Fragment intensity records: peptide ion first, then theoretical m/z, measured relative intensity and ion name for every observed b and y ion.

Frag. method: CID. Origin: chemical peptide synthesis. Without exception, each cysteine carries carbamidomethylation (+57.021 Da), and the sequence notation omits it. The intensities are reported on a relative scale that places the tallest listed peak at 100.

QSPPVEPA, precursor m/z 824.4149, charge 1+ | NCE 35
313.15 = 1 [b3+]
316.15 = 1 [y3+]
410.20 = 1 [b4+]
415.22 = 1 [y4+]
509.27 = 4 [b5+]
512.27 = 1 [y5+]
609.32 = 100 [y6+]
638.31 = 65 [b6+]
696.36 = 1 [y7+]
735.37 = 3 [b7+]

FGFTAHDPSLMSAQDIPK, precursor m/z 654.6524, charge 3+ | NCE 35
205.10 = 1 [b2+]
244.17 = 25 [y2+]
300.67 = 1 [y5++]
331.16 = 1 [b6++]
336.19 = 1 [y6++]
352.17 = 1 [b3+]
357.25 = 6 [y3+]
437.20 = 1 [b8++]
445.23 = 17 [y8++]
453.21 = 2 [b4+]
472.28 = 10 [y4+]
480.71 = 6 [b9++]
501.77 = 5 [y9++]
524.25 = 3 [b5+]
537.26 = 26 [b10++]
545.28 = 2 [y10++]
593.81 = 39 [y11++]
600.34 = 27 [y5+]
602.78 = 42 [b11++]
646.29 = 29 [b12++]
661.31 = 1 [b6+]
671.37 = 28 [y6+]
681.81 = 6 [b13++]
719.85 = 3 [y13++]
745.84 = 10 [b14++]
755.37 = 3 [y14++]
758.40 = 80 [y7+]
776.34 = 18 [b7+]
803.35 = 34 [b15++]
805.90 = 8 [y15++]
859.90 = 100 [b16++]
873.39 = 2 [b8+]
879.43 = 11 [y16++]
889.44 = 32 [y8+]
907.94 = 7 [y17++]
908.42 = 11 [b17++]
960.42 = 8 [b9+]
1002.53 = 3 [y9+]
1073.51 = 26 [b10+]
1089.56 = 1 [y10+]
1186.61 = 1 [y11+]
1204.55 = 6 [b11+]
1291.58 = 1 [b12+]
1301.64 = 1 [y12+]
1362.61 = 1 [b13+]
1438.70 = 1 [y13+]

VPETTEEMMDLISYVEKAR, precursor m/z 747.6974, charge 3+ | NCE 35
246.16 = 2 [y2+]
252.15 = 1 [y4++]
301.68 = 1 [y5++]
326.17 = 4 [b3+]
374.25 = 10 [y3+]
383.22 = 3 [y6++]
426.73 = 15 [y7++]
427.22 = 15 [b4+]
483.27 = 7 [y8++]
503.29 = 13 [y4+]
528.27 = 2 [b5+]
539.82 = 11 [y9++]
597.33 = 6 [y10++]
602.36 = 15 [y5+]
657.31 = 4 [b6+]
662.85 = 14 [y11++]
728.37 = 16 [y12++]
765.43 = 15 [y6+]
786.35 = 3 [b7+]
792.89 = 30 [y13++]
852.46 = 43 [y7+]
857.41 = 29 [y14++]
907.94 = 43 [y15++]
917.39 = 6 [b8+]
958.46 = 94 [y16++]
965.54 = 12 [y8+]
998.47 = 4 [b17++]
1022.98 = 100 [y17++]
1033.99 = 2 [b18++]
1048.43 = 2 [b9+]
1071.51 = 46 [y18++]
1078.63 = 4 [y9+]
1163.46 = 17 [b10+]
1193.65 = 3 [y10+]
1276.54 = 8 [b11+]
1324.69 = 1 [y11+]
1389.63 = 1 [b12+]
1455.73 = 1 [y12+]
1476.66 = 1 [b13+]
1584.78 = 1 [y13+]
1639.72 = 1 [b14+]
1738.79 = 1 [b15+]
1915.91 = 1 [y16+]

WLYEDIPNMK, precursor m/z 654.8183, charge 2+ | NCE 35
278.15 = 3 [y2+]
300.17 = 25 [b2+]
359.18 = 2 [y6++]
392.20 = 5 [y3+]
463.23 = 10 [b3+]
489.25 = 56 [y4+]
505.24 = 8 [y8++]
592.28 = 7 [b4+]
602.33 = 17 [y5+]
707.30 = 10 [b5+]
717.36 = 16 [y6+]
820.39 = 24 [b6+]
846.40 = 25 [y7+]
917.44 = 5 [b7+]
1009.47 = 100 [y8+]
1031.48 = 3 [b8+]
1122.55 = 3 [y9+]
1162.52 = 5 [b9+]